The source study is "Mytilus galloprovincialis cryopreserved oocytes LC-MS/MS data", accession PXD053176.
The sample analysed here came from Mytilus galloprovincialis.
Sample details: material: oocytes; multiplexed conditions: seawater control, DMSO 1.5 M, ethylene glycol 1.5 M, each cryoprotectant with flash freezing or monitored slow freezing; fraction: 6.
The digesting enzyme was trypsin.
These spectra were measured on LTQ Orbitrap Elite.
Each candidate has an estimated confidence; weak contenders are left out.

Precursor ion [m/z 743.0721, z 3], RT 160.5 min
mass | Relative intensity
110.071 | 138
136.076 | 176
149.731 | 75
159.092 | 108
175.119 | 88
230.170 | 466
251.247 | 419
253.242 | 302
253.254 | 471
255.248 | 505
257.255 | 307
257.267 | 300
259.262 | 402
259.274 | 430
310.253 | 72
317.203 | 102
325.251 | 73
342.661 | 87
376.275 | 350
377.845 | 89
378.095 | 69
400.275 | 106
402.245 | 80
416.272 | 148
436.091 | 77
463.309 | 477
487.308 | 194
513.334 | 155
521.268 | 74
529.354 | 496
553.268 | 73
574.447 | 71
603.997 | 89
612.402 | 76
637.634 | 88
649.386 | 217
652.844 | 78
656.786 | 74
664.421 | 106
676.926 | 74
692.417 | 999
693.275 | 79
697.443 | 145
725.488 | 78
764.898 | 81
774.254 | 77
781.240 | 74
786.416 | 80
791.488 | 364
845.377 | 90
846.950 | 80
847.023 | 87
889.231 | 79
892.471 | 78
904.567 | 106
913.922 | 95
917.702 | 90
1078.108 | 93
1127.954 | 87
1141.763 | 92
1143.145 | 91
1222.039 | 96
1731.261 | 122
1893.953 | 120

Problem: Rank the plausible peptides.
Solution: [TMT6plex]-SVLYVLTDSQDQWSK[TMT6plex] (prob. 99%)

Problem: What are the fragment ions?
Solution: imm. Y = 136.076, imm. W = 159.092, intact tag = 230.170, b1 = 317.203, y1 = 376.275, b2 = 416.272, y2 = 463.309, b3 = 529.354, y3 = 649.386, a4 = 664.421, b4 = 692.417, b5 = 791.488, y5 = 892.471, b6 = 904.567